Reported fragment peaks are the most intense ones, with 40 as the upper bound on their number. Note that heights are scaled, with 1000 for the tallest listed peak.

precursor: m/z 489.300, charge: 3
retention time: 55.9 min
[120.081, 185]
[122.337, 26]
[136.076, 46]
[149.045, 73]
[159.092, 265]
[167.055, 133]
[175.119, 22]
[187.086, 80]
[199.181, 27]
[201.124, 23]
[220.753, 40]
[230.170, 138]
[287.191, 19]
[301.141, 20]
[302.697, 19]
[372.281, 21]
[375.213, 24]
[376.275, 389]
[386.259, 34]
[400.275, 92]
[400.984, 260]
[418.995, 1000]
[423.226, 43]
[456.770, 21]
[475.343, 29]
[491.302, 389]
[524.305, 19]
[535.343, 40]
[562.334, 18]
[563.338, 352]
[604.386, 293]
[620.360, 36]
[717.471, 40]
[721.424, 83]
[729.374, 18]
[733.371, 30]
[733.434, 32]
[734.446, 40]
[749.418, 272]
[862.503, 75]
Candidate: (+229.16)-GLYWLLDK(+229.16)
Probability correct: 99%
Formula: C66[13C]8H114N12[15N]2O16
Theoretical neutral mass: 1464.8746 Da
Intensity explained: 53%
Backbone bonds with an ion: 7 of 7
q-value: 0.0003
Precursor neutral mass: 1464.878 Da
Order not shown by the fragments: none
Annotated peaks:
[120.081, 185] (none)
[122.337, 26] (none)
[136.076, 46] (imm Y)
[149.045, 73] (none)
[159.092, 265] (imm W)
[167.055, 133] (none)
[175.119, 22] (none)
[187.086, 80] (none)
[199.181, 27] (none)
[201.124, 23] (none)
[220.753, 40] (none)
[230.170, 138] (cleaved tag)
[287.191, 19] (b1)
[301.141, 20] (none)
[302.697, 19] (y3^2)
[372.281, 21] (a2)
[375.213, 24] (none)
[376.275, 389] (y1)
[386.259, 34] (none)
[400.275, 92] (b2)
[400.984, 260] (none)
[418.995, 1000] (none)
[423.226, 43] (none)
[456.770, 21] (none)
[475.343, 29] (none)
[491.302, 389] (y2)
[524.305, 19] (none)
[535.343, 40] (a3)
[562.334, 18] (none)
[563.338, 352] (b3)
[604.386, 293] (y3)
[620.360, 36] (none)
[717.471, 40] (y4)
[721.424, 83] (a4)
[729.374, 18] (none)
[733.371, 30] (none)
[733.434, 32] (none)
[734.446, 40] (none)
[749.418, 272] (b4)
[862.503, 75] (b5)

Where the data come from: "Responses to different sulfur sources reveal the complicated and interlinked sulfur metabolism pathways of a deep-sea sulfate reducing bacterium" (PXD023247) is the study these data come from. The biological source of the sample is Oceanidesulfovibrio marinus. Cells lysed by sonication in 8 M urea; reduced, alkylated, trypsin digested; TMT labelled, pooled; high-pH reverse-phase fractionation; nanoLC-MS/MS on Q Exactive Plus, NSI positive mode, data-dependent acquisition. Sample conditions: run type: fraction series; strain: CS1; material: cells. Protease: trypsin. MS2 spectra: HCD, acquired on Q Exactive Plus.